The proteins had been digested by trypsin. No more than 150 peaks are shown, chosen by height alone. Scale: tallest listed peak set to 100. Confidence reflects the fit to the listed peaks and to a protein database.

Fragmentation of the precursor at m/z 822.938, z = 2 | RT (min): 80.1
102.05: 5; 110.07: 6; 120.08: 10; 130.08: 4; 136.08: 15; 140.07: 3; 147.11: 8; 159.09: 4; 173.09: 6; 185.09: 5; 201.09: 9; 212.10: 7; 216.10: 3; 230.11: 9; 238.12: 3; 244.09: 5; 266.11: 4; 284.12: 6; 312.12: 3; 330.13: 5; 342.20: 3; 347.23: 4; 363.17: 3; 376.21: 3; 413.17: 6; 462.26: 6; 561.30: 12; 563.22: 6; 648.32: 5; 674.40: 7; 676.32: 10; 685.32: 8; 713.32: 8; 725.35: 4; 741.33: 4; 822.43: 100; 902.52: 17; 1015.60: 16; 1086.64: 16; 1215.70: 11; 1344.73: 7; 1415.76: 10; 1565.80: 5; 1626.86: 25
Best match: QTAEEALDLIVDSIK [firm]
Monoisotopic mass: 1643.8618 Da
Explained intensity: 29%
Cleavages seen: 8 of 14
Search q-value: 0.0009
Observed mass: 1643.861 Da
Cleavage: one end was not made by the enzyme
Residues the ladder does not order: Q1-T2, D8-V11, S13-I14
Assignments:
102.05,immonium E
147.11,y1+
212.10,b2-H2O+
284.12,b3-NH3+
312.12,int(AEE-H2O)
330.13,int(AEE)
342.20,int(LDL)
347.23,y3+
413.17,b4-NH3+
462.26,y4+
725.35,b7-H2O+
902.52,y8+
1015.60,y9+
1086.64,y10+
1344.73,y12+
1415.76,y13+